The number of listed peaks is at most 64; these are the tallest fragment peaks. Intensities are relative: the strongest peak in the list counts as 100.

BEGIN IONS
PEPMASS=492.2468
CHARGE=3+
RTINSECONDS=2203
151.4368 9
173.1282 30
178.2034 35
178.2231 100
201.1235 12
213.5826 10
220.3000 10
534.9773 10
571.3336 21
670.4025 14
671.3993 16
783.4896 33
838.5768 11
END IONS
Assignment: unknown

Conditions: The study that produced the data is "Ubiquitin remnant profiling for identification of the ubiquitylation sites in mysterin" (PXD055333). The biological material was derived from Homo sapiens. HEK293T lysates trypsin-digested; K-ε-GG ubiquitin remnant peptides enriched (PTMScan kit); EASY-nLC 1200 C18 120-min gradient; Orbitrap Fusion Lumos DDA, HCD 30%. Conditions of this sample: strain: HEK293T; material: cells; genotype: mysterin RING finger and RZ finger mutant (H4014N/H4509A) overexpression; extract: K-ε-GG ubiquitin remnant peptide enrichment. The protease here was trypsin. Instrument: Orbitrap Fusion Lumos, HCD.